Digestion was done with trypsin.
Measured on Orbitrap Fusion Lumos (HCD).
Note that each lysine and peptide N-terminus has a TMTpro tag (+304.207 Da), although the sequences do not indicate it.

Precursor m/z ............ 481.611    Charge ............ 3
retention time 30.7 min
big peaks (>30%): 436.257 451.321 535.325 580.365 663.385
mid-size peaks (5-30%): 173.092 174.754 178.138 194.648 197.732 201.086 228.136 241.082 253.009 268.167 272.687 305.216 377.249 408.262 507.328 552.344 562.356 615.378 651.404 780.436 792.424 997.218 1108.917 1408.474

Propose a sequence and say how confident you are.
MVQEAEK, 99%

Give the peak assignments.
451.321 (y1), 580.365 (y2), 651.404 (y3), 436.257 (b1), 535.325 (b2), 663.385 (b3), 792.424 (b4), 562.356 (y2-18), 408.262 (a1), 507.328 (a2), 173.092 (internal EA-28), 201.086 (internal EA), 228.136 (internal VQ), 305.216 (tag ion)

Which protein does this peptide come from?
Heat shock cognate 71 kDa protein (HSPA8, P11142), residues 518 to 524 (shared; other genes: 1).

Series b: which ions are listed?
b1, b2, b3 and b4.

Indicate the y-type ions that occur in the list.
y1, y2 and y3.